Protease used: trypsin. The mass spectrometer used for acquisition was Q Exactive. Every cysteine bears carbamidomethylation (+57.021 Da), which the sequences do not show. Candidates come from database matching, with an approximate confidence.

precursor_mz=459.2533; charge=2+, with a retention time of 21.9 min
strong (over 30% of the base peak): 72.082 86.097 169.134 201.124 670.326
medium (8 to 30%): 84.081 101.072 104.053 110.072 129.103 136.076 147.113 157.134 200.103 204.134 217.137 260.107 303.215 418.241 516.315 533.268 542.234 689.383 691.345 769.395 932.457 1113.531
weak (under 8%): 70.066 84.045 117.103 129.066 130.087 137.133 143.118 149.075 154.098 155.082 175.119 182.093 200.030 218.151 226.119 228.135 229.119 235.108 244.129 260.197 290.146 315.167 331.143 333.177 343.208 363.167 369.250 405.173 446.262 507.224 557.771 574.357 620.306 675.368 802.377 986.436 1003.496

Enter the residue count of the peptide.
8 amino acid residues.

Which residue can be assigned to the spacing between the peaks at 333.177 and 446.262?
The gap is 113.085, which matches leucine or isoleucine (L/I), residue mass 113.084.

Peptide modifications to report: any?
No, none to report.

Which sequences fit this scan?
DIDKIEGK (confidence 99%)

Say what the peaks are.
86.097 (imm. L/I) | 201.124 (a2) | 129.103 (y1-H2O) | 84.081 (imm. K-NH3) | 689.383 (y6) | 147.113 (y1) | 204.134 (y2) | 315.167 (y3-H2O) | 130.087 (y1-NH3) | 446.262 (y4) | 84.045 (imm. E-H2O) | 229.119 (b2) | 333.177 (y3) | 574.357 (y5)

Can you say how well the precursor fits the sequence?
By calculation the m/z is 459.2506, which means an error of +6.0 ppm.

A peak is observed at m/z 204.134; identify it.
The ion y2 gives the peak at m/z 204.134; it corresponds to the last 2 residues (GK), charge 1+.

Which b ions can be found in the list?
b2.

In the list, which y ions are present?
y1, y2, y3, y4, y5 and y6.